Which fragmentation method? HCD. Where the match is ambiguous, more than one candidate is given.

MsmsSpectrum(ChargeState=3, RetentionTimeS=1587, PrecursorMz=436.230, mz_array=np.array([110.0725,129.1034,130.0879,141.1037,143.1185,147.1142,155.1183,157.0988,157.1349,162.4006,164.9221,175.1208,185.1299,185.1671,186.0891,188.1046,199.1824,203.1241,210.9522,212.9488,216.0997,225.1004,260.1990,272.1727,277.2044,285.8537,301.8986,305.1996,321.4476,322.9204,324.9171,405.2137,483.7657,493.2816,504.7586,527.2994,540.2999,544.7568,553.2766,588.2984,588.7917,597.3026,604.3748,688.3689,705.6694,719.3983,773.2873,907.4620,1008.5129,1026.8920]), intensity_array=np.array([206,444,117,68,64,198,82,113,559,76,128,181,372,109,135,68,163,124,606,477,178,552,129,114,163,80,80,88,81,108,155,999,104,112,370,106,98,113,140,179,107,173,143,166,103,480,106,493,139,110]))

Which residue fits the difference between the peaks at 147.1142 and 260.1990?
The distance between the peaks is 113.0848, which fits the residue mass of leucine or isoleucine (L/I), 113.0841.

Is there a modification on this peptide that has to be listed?
No, nothing to report.

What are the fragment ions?
y1 +K 147.11
y2 +I 260.20
y5 +TDK 604.37
y6 +D 719.40
y8 +GM 907.46
y9 +T 1008.51
y9^2 504.76
y11^2 +AN 597.30
b2 +IA 185.13
y1-H2O 129.10
y1-NH3 130.09
y11-H2O^2 588.30
y11-NH3^2 588.79
a2 157.13

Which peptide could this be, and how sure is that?
IANTGMDTDKIK
Confidence: 0.99

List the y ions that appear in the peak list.
y1, y2, y5, y6, y8, y9 and y11.

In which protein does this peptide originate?
T-complex protein 1 subunit beta (CCT2, P78371), residues 239 to 250.

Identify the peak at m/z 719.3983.
The annotation at m/z 719.3983 is y6, which stands for the last 6 residues (DTDKIK), charge 1+.